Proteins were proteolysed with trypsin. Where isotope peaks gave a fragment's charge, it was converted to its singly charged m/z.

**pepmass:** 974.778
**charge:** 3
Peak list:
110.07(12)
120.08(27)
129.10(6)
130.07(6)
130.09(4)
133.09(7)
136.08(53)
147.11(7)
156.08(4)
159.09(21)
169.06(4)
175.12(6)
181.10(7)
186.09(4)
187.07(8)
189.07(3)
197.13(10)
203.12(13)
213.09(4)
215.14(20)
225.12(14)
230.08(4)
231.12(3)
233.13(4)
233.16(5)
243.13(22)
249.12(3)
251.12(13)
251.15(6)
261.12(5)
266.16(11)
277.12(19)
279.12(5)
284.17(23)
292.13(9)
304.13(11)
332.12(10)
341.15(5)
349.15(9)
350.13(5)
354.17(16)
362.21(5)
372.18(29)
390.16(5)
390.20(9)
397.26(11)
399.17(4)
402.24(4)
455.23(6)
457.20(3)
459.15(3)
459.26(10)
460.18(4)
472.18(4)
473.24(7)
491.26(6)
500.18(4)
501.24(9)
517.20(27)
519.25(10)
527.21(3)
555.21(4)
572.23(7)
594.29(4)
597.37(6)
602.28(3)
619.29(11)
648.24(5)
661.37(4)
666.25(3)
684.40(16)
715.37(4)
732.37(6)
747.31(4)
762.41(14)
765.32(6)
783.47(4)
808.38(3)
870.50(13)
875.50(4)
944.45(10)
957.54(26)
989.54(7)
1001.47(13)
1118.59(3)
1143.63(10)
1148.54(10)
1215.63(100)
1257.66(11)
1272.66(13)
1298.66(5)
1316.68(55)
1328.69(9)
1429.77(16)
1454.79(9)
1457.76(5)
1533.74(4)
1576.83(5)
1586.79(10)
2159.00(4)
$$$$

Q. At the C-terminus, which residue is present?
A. The residue is lysine (K).

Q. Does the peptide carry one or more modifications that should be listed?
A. The answer is no.

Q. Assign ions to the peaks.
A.
- y1, 147.11
- y2, 284.17
- y3, 397.26
- y5, 597.37
- y6, 684.40
- y7, 783.47
- y8, 870.50
- y9, 957.54
- y11, 1257.66
- y12, 1328.69
- y14, 1586.79
- b2, 187.07
- b3, 350.13
- b6, 666.25
- b7, 765.32
- y1-H2O, 129.10
- y1-NH3, 130.09
- y2-H2O, 266.16
- b2-H2O, 169.06
- b3-H2O, 332.12
- b4-H2O, 460.18
- b5-H2O, 517.20
- b6-H2O, 648.24
- b7-H2O, 747.31
- DGG internal, 230.08
- GYQ internal, 349.15
- IEE-H2O internal, 354.17
- IEE internal, 372.18
- imm. H, 110.07
- imm. Y, 136.08
- imm. W, 159.09

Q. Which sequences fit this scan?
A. EGYQGMVDGGDNIEEANWSSVSSIIHK (99%)

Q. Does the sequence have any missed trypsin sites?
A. None.

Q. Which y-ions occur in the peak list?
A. y1, y2, y3, y5, y6, y7, y8, y9, y11, y12 and y14.